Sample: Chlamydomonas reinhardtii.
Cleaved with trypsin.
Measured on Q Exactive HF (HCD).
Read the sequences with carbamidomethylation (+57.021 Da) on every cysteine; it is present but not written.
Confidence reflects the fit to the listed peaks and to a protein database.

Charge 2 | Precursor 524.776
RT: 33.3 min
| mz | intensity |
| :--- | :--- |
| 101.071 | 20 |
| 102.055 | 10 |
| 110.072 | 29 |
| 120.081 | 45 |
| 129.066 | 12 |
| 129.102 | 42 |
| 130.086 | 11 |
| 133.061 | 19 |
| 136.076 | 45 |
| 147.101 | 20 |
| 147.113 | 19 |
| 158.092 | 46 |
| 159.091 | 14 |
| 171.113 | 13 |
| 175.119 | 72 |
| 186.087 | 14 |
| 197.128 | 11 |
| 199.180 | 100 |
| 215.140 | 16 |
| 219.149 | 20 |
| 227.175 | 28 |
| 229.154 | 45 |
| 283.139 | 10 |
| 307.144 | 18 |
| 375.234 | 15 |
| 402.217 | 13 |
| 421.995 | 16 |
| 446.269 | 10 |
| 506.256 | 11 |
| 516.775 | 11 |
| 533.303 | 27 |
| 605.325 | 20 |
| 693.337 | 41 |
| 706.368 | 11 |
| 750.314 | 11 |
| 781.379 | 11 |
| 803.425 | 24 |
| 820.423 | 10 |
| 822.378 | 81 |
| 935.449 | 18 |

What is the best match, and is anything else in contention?
1. LLECSASLR [firm, 99%]

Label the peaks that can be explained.
199.180 (a2) | 822.378 (y7) | 175.119 (y1) | 158.092 (y1-NH3) | 693.337 (y6) | 227.175 (b2) | 533.303 (y5) | 375.234 (y3) | 102.055 (imm E) | 446.269 (y4)